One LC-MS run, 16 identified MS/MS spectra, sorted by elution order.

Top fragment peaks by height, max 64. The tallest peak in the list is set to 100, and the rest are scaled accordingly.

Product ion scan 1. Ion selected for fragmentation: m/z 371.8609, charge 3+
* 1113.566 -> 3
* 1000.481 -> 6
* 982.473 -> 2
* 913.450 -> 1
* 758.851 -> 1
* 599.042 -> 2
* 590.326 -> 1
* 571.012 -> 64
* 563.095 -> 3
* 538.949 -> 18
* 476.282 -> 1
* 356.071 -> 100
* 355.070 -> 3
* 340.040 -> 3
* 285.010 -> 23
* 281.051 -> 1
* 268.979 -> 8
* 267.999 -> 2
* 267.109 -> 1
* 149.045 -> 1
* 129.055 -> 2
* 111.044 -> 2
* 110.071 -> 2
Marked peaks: y4 at 476.282, y5 at 590.326, b2 at 267.109, b8 at 982.473, prec at 1113.566, H immonium at 110.071
Ranked matches:
  HEKENTRSI (prob. 90%)
PTMs: none
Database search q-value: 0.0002
Taxon: Homo sapiens
Precursor neutral mass: 1112.561 Da

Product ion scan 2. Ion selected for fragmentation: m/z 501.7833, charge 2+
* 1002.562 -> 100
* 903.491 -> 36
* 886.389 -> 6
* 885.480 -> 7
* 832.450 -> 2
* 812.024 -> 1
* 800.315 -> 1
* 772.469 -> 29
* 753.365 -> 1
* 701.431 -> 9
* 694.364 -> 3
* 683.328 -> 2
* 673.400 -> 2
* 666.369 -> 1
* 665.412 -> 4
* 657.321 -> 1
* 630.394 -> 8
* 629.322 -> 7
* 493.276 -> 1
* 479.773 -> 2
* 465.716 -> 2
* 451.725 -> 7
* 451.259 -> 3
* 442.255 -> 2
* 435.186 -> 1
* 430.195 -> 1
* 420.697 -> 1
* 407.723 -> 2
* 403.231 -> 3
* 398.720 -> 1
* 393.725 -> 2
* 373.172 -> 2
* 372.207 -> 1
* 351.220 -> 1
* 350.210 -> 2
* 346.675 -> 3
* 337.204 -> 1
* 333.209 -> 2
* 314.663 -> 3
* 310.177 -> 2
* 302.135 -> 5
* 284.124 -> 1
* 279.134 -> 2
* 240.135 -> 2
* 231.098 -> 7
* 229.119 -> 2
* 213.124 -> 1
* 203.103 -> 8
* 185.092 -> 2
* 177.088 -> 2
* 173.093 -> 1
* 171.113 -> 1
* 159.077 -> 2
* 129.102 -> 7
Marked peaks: y3 at 403.231, y5 at 630.394, y6 at 701.431, y6 2+ at 351.220, y7 at 772.469, y8 2+ at 451.259, b2 at 231.098, b3 at 302.135, b4 at 373.172, b8 at 885.480, y8-H2O 2+ at 442.255, b3-H2O at 284.124, a2 at 203.103, prec at 1002.562
Ranked matches:
  TEAAKVERV (prob. 99%)
PTMs: none
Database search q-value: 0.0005
Taxon: Homo sapiens
Precursor neutral mass: 1001.552 Da

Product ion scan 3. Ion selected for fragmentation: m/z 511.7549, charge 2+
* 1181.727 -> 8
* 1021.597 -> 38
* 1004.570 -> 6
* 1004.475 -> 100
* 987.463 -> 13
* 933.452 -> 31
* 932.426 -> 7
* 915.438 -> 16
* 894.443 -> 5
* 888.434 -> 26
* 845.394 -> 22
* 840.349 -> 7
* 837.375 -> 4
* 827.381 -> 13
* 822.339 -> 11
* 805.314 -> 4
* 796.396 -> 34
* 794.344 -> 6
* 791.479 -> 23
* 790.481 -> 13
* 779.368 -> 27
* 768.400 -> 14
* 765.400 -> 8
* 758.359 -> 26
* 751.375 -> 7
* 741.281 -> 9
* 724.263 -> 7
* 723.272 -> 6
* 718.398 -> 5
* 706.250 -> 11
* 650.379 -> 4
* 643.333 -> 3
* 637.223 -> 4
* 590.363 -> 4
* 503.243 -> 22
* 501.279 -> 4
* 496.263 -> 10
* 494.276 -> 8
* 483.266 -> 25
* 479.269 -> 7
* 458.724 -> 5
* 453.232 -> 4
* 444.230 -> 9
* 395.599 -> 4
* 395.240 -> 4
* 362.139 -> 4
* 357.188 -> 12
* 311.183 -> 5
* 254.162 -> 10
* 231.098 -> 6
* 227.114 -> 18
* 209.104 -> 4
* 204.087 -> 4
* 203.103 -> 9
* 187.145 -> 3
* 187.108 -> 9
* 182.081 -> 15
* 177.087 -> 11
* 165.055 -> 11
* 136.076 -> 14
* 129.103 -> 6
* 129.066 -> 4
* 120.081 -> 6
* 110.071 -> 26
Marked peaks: y2 at 227.114, y5 at 494.276, y6 at 650.379, y7 at 765.400, y8 at 894.443, b7 at 796.396, b8 at 933.452, y2-H2O at 209.104, b7-NH3 at 779.368, b8-H2O at 915.438, a7 at 768.400, prec-NH3 2+ at 503.243, RPG internal at 311.183, H immonium at 110.071
Ranked matches:
  QEDRPGLHA (prob. 99%)
PTMs: none
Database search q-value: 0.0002
Taxon: Homo sapiens
Precursor neutral mass: 1021.495 Da

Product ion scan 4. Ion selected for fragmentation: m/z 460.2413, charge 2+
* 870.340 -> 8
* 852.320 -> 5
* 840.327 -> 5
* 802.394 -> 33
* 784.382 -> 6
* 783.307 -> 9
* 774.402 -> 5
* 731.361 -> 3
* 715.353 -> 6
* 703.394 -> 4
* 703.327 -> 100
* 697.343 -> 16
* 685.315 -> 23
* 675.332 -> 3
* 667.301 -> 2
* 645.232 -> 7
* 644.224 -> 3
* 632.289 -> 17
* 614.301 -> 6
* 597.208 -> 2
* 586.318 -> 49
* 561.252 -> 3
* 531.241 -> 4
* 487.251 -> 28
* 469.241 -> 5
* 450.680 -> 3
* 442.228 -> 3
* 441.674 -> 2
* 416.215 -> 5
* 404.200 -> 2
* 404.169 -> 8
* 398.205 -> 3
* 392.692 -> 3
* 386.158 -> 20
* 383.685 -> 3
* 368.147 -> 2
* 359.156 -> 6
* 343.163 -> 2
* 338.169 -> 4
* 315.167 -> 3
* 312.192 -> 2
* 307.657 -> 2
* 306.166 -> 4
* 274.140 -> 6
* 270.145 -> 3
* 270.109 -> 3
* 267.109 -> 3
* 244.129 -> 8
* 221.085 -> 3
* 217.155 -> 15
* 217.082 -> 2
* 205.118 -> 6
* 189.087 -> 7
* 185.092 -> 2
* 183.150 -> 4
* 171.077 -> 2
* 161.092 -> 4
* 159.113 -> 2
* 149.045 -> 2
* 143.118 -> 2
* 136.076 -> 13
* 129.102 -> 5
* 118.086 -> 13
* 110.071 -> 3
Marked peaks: y1 at 118.086, y2 at 217.155, y7 at 703.394, b2 at 217.082, b5 at 561.252, b6 at 632.289, b7 at 703.327, b8 at 802.394, b7-H2O at 685.315, b7-H2O 2+ at 343.163, b8-H2O at 784.382, b8-H2O 2+ at 392.692, a2 at 189.087, a7 at 675.332, a8 at 774.402, KD internal at 244.129, DTAA internal at 359.156, KDTA internal at 416.215
Ranked matches:
  SEKDTAAVV (prob. 99%)
PTMs: none
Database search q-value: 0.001
Taxon: Homo sapiens
Precursor neutral mass: 918.468 Da

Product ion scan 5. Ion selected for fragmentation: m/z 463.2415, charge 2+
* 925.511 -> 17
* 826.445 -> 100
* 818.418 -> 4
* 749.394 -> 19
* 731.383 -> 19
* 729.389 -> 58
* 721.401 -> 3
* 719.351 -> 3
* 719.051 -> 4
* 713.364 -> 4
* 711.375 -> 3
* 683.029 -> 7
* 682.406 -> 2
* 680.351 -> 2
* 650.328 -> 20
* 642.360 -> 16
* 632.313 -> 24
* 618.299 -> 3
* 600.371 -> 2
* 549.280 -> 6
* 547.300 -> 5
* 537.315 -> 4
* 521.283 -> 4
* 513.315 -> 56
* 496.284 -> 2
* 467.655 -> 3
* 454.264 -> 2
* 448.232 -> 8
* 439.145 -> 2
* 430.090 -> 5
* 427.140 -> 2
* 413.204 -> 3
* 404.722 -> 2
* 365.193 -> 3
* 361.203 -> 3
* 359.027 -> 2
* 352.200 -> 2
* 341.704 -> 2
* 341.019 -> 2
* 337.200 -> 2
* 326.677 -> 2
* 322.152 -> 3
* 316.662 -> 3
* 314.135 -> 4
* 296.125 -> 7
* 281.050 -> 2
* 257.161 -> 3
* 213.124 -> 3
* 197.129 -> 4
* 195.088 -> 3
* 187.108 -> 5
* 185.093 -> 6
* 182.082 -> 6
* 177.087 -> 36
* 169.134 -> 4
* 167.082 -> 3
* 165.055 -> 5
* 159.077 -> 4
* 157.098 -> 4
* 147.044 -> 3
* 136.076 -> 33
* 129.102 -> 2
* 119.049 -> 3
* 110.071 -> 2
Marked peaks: y2 at 177.087, b2 at 185.093, b3 at 322.152, b6 at 549.280, b7 at 650.328, b8 at 749.394, y2-H2O at 159.077, b2-H2O at 167.082, b7-H2O at 632.313, b7-H2O 2+ at 316.662, b8-H2O at 731.383, b9-H2O at 818.418, a2 at 157.098, a6 at 521.283, a8 at 721.401, HGGL internal at 365.193, H immonium at 110.071
Ranked matches:
  SPHGGLTVSA (prob. 99%)
PTMs: none
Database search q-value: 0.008
Taxon: Homo sapiens
Precursor neutral mass: 924.468 Da

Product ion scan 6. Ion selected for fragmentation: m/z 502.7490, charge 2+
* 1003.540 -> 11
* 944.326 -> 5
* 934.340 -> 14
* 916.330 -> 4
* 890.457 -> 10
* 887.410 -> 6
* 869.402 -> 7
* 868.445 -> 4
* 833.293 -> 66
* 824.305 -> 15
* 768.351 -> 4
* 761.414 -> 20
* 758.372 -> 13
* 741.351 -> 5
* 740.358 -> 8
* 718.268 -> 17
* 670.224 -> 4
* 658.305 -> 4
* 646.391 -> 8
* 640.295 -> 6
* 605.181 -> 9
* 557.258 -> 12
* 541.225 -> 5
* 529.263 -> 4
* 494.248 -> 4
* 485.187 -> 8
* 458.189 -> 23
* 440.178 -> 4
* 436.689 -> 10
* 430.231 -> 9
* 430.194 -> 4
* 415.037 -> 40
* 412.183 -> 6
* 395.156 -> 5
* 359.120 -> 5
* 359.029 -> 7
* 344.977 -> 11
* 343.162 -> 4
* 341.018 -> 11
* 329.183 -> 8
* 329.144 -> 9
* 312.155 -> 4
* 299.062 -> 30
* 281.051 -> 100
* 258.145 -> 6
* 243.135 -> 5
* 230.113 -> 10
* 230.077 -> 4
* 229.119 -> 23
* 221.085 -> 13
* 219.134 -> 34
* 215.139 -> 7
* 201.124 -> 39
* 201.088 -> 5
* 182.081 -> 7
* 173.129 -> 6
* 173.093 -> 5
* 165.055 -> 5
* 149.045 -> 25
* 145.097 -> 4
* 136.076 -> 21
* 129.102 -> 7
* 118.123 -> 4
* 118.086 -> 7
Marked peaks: y1 at 118.086, y2 at 219.134, b2 at 229.119, b3 at 343.162, b4 at 458.189, b5 at 557.258, b6 at 658.305, b8 at 887.410, y3-H2O at 329.183, y4-H2O at 430.231, y7-H2O at 758.372, b4-H2O at 440.178, b6-H2O at 640.295, b7-H2O at 768.351, b8-H2O at 869.402, a2 at 201.124, a4 at 430.194, a5 at 529.263, NDV internal at 329.144, END internal at 359.120
Ranked matches:
  VENDVTQTV (prob. 99%)
PTMs: none
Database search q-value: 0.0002
Taxon: Homo sapiens
Precursor neutral mass: 1003.483 Da

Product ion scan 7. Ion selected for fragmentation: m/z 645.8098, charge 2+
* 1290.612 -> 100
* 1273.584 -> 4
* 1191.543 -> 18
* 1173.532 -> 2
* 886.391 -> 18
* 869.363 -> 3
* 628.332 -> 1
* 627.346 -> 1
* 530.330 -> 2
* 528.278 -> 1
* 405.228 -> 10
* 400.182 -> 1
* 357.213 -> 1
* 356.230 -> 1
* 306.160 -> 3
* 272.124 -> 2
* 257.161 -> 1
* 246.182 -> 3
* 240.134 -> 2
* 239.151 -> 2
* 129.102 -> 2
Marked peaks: y3 at 405.228, b4 at 528.278, b7 at 886.391, b9 at 1173.532, y2-NH3 at 257.161, b7-NH3 at 869.363, prec at 1290.612
Ranked matches:
  REIENEDMRV (prob. 90%)
PTMs: none
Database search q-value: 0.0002
Taxon: Homo sapiens
Precursor neutral mass: 1289.605 Da

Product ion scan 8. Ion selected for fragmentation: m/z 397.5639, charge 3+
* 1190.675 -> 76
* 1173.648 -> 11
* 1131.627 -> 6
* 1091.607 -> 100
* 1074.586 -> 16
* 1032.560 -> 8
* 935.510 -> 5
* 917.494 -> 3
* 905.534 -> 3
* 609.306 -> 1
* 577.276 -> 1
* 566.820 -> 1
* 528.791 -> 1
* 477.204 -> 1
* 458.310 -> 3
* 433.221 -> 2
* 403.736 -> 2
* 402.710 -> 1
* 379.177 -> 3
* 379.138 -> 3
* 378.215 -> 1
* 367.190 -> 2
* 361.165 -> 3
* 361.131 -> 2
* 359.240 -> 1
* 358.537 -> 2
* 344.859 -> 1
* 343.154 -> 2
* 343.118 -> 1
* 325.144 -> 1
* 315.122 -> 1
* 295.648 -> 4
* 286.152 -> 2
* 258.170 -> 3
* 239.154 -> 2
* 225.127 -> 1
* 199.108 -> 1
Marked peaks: y4 at 458.310, y8 at 905.534, b2 at 286.152, b3 at 433.221, b5 at 577.276, b6 2+ at 367.190, b7 2+ at 402.710, b8 at 917.494, b9-NH3 2+ at 528.791, prec at 1190.675
Ranked matches:
  REFSGRALRV (prob. 90%)
PTMs: none
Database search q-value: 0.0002
Precursor neutral mass: 1189.670 Da

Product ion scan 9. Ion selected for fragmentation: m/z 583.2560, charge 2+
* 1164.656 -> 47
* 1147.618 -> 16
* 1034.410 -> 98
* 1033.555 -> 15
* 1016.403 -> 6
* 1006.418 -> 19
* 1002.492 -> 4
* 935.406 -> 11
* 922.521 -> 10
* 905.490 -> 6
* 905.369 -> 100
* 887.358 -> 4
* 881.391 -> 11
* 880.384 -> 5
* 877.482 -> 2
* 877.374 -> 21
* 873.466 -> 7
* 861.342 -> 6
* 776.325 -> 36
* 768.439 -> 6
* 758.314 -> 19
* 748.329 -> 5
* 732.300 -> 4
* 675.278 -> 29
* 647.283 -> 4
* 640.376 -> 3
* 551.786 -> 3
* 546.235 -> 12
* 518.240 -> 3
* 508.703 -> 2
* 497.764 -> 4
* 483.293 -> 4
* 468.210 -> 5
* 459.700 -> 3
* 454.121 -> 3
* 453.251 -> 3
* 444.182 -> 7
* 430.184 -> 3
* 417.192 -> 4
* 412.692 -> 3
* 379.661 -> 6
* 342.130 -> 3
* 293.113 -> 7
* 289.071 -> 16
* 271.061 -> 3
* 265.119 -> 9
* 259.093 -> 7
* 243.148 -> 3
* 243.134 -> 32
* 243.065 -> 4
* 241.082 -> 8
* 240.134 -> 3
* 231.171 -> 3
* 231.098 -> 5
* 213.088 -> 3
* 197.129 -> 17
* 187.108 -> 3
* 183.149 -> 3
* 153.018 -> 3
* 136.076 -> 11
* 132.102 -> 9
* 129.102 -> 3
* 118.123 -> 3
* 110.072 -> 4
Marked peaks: y1 at 132.102, b3 at 417.192, b4 at 546.235, b5 at 675.278, b6 at 776.325, b7 at 905.369, b8 at 1034.410, y2-H2O at 243.134, b6-H2O at 758.314, b6-H2O 2+ at 379.661, b7-H2O at 887.358, b7-H2O 2+ at 444.182, b8-H2O at 1016.403, b8-H2O 2+ at 508.703, a4 at 518.240, a5 at 647.283, a6 at 748.329, a7 at 877.374, a8 at 1006.418, ET-H2O internal at 213.088, ET internal at 231.098, EE-H2O internal at 241.082, EE internal at 259.093
Ranked matches:
  REMEETEEI (prob. 99%)
PTMs: none
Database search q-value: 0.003
Taxon: Homo sapiens
Precursor neutral mass: 1164.497 Da

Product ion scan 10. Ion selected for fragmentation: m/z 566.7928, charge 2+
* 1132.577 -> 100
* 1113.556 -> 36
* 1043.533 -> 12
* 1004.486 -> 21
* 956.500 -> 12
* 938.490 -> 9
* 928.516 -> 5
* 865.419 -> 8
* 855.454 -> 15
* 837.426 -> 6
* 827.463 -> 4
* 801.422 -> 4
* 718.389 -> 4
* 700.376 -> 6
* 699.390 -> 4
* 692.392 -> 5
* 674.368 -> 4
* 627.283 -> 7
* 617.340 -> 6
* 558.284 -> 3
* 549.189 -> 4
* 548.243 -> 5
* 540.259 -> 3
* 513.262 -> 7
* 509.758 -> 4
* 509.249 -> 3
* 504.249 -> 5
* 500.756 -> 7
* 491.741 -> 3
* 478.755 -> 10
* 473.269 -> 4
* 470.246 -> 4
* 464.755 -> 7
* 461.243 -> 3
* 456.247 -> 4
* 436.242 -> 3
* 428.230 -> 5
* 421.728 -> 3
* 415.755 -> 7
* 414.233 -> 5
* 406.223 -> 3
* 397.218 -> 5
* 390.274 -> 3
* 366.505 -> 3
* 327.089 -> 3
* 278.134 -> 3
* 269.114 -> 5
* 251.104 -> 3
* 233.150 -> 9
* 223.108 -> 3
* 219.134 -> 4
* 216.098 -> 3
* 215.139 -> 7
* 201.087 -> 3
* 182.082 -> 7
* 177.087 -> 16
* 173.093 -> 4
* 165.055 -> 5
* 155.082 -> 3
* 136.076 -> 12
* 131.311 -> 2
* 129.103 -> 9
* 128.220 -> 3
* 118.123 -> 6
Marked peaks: y2 at 177.087, y3 at 278.134, y8 at 1004.486, b5 at 692.392, b6 at 855.454, b6 2+ at 428.230, b7 at 956.500, b7 2+ at 478.755, b8 at 1043.533, b7-H2O at 938.490, b7-NH3 2+ at 470.246, b8-H2O 2+ at 513.262, a6 at 827.463, prec-NH3 2+ at 558.284, prec at 1132.577, Y immonium at 136.076
Ranked matches:
  KPRYFYTSA (prob. 99%)
PTMs: none
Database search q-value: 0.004
Taxon: Homo sapiens
Precursor neutral mass: 1131.571 Da

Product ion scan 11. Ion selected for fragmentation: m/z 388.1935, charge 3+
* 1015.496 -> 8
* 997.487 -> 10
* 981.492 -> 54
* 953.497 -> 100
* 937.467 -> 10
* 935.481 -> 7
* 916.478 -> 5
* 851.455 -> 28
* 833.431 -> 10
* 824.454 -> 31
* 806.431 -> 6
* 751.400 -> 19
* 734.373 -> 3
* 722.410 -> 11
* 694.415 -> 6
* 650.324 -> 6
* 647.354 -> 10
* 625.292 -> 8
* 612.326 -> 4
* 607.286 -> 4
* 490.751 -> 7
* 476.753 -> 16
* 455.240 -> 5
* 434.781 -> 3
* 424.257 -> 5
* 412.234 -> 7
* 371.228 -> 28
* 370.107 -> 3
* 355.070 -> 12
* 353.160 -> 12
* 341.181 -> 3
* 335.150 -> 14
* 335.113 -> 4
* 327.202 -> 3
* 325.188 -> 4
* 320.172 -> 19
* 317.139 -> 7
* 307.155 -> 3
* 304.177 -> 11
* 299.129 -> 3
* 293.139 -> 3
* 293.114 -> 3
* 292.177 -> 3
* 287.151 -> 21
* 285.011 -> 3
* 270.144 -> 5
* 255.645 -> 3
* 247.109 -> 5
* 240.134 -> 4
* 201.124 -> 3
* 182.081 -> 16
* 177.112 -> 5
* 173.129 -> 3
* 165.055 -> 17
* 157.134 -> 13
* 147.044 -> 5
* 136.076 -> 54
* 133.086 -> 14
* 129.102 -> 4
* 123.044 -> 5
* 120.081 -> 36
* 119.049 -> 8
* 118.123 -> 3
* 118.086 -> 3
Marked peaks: y1 at 182.081, y5 at 625.292, y8 at 1015.496, b2 at 304.177, b6 at 751.400, b8 at 981.492, y2-H2O at 293.114, y5-H2O at 607.286, y8-H2O at 997.487, b2-NH3 at 287.151, b6-NH3 at 734.373, a8 at 953.497, F immonium at 120.081, Y immonium at 136.076
Ranked matches:
  FRFSGRTEY (prob. 99%)
PTMs: none
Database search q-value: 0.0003
Taxon: Homo sapiens
Precursor neutral mass: 1161.559 Da

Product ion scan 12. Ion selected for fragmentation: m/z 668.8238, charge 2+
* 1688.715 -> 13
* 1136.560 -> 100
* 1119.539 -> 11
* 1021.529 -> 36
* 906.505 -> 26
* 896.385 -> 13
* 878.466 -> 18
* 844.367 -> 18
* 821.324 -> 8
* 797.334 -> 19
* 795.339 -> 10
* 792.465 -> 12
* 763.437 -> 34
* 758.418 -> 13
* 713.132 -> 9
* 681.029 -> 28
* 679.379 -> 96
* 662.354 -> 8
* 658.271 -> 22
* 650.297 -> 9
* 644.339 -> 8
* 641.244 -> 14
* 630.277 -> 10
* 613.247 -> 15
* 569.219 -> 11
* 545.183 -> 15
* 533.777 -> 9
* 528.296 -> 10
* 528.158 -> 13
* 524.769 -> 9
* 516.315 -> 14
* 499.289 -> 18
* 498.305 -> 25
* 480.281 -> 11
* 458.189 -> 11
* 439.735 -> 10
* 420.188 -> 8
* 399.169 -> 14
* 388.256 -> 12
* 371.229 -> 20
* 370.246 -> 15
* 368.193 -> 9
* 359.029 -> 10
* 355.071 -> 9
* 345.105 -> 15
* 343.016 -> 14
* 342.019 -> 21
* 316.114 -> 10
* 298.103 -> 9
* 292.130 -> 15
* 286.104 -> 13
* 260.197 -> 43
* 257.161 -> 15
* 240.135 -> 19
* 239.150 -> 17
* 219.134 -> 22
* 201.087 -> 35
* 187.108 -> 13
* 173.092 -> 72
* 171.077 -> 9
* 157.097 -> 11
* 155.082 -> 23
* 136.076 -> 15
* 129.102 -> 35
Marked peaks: y2 at 260.197, y3 at 388.256, y4 at 516.315, y5 at 679.379, y6 at 792.465, y7 at 906.505, y8 at 1021.529, y9 at 1136.560, b2 at 201.087, b3 at 316.114, b5 at 545.183, b6 at 658.271, b7 at 821.324, y3-H2O at 370.246, y3-NH3 at 371.229, y4-H2O at 498.305, y4-NH3 at 499.289, y5-NH3 at 662.354, y9-NH3 at 1119.539, b3-H2O at 298.103, b5-NH3 at 528.158, b6-NH3 at 641.244, a2 at 173.092, a6 at 630.277, QK internal at 257.161, YQ internal at 292.130, DDN internal at 345.105, YQQ internal at 420.188, DDNI internal at 458.189, Y immonium at 136.076
Ranked matches:
  AEDDNIYQQKI (prob. 99%)
PTMs: none
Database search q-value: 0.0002
Taxon: Homo sapiens
Precursor neutral mass: 1335.633 Da

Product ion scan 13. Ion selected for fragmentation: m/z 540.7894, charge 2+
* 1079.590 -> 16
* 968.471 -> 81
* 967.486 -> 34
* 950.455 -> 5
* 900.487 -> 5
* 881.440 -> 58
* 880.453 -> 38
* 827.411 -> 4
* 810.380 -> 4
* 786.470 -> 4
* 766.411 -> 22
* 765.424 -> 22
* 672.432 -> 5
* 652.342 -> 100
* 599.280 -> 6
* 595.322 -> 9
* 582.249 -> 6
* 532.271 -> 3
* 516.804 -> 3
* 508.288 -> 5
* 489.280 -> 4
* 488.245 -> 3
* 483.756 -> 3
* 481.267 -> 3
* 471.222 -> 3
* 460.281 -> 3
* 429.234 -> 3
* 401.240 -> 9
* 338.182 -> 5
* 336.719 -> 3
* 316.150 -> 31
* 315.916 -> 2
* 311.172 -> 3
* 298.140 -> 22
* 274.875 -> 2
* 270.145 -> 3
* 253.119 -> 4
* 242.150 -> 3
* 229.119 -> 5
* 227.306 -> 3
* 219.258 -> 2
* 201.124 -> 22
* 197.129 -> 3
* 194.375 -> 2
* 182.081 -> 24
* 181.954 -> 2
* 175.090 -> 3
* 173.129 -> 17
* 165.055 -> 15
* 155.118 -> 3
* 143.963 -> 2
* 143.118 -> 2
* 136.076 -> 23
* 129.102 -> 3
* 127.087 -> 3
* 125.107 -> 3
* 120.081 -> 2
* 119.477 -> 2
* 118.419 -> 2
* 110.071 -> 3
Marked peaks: y1 at 182.081, y2 at 338.182, y4 at 508.288, y5 at 595.322, y6 at 652.342, y7 at 765.424, y8 at 880.453, y9 at 967.486, b2 at 201.124, b3 at 316.150, b4 at 429.234, y9-NH3 at 950.455, b3-H2O at 298.140, a2 at 173.129, a4 at 401.240, prec-NH3 2+ at 532.271, DI internal at 229.119, Y immonium at 136.076
Ranked matches:
  LSDIGSGIRY (prob. 99%)
PTMs: none
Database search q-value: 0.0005
Taxon: Homo sapiens
Precursor neutral mass: 1079.564 Da

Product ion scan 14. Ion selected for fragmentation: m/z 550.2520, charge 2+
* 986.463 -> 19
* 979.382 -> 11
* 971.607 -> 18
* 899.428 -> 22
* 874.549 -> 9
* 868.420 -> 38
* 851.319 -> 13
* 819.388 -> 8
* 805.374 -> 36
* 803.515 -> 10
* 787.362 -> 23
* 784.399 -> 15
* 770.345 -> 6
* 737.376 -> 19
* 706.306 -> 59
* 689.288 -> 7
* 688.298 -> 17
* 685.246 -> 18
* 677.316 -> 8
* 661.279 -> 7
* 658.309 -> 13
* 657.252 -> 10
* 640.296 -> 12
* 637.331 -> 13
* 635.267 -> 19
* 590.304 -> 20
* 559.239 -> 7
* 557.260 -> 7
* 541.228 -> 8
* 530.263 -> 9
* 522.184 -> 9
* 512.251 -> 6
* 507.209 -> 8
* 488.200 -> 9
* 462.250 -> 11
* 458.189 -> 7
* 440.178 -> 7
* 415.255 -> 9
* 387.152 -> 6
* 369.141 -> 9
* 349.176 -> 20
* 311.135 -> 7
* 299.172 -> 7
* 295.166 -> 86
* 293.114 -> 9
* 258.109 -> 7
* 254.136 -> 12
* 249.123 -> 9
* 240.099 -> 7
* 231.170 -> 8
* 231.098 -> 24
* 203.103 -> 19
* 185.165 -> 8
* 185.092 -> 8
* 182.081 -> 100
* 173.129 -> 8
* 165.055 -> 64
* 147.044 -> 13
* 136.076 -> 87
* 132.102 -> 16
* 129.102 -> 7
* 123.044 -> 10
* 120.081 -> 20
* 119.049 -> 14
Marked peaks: y1 at 132.102, y2 at 231.170, y4 at 415.255, b2 at 293.114, b4 at 522.184, b5 at 685.246, b7-H2O at 851.319, a5 at 657.252, Y immonium at 136.076
Ranked matches:
  YENDYPSVI (prob. 90%)
PTMs: none
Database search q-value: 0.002
Taxon: Homo sapiens
Precursor neutral mass: 1098.489 Da

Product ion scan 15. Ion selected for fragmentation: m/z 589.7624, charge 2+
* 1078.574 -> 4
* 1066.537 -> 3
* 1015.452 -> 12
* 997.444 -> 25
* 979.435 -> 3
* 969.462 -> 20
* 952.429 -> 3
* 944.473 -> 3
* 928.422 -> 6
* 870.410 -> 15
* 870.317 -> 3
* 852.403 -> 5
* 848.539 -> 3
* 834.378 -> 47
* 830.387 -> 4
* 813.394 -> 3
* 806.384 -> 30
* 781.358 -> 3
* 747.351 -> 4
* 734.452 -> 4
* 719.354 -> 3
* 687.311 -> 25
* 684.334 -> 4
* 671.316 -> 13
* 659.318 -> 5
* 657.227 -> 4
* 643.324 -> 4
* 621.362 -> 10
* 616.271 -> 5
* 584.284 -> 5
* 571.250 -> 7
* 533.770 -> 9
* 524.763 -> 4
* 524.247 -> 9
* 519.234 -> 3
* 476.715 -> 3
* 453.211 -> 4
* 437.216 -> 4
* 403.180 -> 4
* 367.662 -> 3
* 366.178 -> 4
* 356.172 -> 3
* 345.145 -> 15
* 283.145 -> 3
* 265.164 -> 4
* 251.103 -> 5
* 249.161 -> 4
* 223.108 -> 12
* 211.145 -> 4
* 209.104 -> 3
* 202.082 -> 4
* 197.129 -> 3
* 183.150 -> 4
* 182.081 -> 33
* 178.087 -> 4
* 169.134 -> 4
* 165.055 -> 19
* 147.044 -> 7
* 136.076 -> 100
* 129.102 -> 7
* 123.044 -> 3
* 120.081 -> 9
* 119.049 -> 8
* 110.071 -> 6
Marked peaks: y1 at 182.081, y2 at 345.145, y6 at 813.394, y7 at 928.422, y8 at 1015.452, b2 at 251.103, b5 at 616.271, b6 at 687.311, b7 at 834.378, b8 at 997.444, b8-H2O at 979.435, a2 at 223.108, a6 at 659.318, a7 at 806.384, HA internal at 209.104, HAF internal at 356.172, DLH internal at 366.178, DLHA internal at 437.216, SDLH internal at 453.211, HAFY internal at 519.234, H immonium at 110.071, F immonium at 120.081, Y immonium at 136.076
Ranked matches:
  YSDLHAFYY (prob. 99%)
PTMs: none
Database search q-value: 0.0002
Taxon: Homo sapiens
Precursor neutral mass: 1177.510 Da
Likely interfering peptide: LPVWLENHTA, charge 2, m/z 590.31; its peaks: b2 at 211.145, y5 at 571.250, y6 at 684.334, y7 at 870.410, y9 at 1066.537

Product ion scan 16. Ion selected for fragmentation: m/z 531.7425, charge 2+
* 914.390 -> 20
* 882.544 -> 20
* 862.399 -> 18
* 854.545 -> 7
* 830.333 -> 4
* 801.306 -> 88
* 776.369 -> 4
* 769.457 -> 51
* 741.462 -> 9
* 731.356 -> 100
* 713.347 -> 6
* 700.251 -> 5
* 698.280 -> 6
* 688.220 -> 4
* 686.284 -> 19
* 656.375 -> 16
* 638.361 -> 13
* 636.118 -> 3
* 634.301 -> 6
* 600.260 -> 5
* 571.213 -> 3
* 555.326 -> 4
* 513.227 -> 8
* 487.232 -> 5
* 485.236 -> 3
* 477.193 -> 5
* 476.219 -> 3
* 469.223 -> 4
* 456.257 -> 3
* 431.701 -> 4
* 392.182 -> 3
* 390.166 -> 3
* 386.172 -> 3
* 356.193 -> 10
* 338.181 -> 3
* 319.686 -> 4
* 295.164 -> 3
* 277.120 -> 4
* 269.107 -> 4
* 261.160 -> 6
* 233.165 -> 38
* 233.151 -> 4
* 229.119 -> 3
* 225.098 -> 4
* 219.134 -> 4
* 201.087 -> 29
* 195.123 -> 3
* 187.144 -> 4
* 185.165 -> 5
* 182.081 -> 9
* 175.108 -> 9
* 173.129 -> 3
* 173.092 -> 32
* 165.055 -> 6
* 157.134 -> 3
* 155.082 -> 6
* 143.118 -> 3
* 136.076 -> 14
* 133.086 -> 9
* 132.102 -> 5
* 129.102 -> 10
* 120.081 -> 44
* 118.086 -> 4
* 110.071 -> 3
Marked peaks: y1 at 132.102, y2 at 219.134, y3 at 356.193, y4 at 487.232, y5 at 634.301, y6 at 731.356, y7 at 862.399, y7 2+ at 431.701, b2 at 201.087, y3-H2O at 338.181, y4-H2O at 469.223, y6-H2O at 713.347, a2 at 173.092, PFMH internal at 513.227, PFMHS internal at 600.260, H immonium at 110.071, F immonium at 120.081
Ranked matches:
  AEMPFMHSL (prob. 99%)
PTMs: none
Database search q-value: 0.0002
Taxon: Homo sapiens
Precursor neutral mass: 1061.470 Da

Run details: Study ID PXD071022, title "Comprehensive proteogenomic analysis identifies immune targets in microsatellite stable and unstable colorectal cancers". The sample under study is from Homo sapiens. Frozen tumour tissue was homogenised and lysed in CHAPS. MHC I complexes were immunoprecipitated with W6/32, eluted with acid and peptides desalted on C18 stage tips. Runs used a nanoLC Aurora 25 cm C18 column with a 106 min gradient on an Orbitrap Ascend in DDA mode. Conditions of this sample: material: primary tumor tissue (large intestine); clinical group: mucinous adenocarcinoma; extract: HLA class I peptides (W6/32 immunoprecipitation). Keep in mind that nobody digested this sample with a protease before measuring it. Instrument for these spectra: Orbitrap Ascend.